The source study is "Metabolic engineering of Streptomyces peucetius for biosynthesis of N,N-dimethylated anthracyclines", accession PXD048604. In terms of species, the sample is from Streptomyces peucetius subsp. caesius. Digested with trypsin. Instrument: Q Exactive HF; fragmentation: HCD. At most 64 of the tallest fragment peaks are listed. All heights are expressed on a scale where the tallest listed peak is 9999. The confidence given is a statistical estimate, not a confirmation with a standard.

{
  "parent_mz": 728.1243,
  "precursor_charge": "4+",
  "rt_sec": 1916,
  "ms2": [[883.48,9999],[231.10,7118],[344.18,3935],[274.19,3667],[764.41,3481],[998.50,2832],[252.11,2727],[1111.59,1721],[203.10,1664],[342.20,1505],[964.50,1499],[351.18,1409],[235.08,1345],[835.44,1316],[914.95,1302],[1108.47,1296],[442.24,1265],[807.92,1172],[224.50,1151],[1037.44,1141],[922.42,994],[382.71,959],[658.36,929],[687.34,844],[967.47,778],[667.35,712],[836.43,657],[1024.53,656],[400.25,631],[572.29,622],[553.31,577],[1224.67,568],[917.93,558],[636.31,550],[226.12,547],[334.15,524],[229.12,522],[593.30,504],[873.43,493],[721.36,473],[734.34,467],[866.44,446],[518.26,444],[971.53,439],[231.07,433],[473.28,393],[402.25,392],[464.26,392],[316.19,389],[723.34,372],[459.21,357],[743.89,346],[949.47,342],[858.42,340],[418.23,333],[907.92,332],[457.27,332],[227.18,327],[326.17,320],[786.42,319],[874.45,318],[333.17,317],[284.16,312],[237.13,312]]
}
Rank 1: ITSAGLKESHPHDIQMTVEAPNYSRK 90%
Theoretical neutral mass: 2908.4501 Da; Precursor mass error: +6.2 ppm; Cleavages seen: 10 of 25; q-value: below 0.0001; Protein's organism: Streptomyces peucetius; Neutral mass: 2908.468 Da
Fragment matches: {"284.16": "b3-H2O", "382.71": "y6 2+", "418.23": "y7 2+", "553.31": "y4", "667.35": "y5", "687.34": "b13 2+", "743.89": "b14 2+", "764.41": "y6", "807.92": "b15 2+", "835.44": "y7", "873.43": "b16 2+", "914.95": "b17-H2O 2+", "964.50": "y8", "1024.53": "b10"}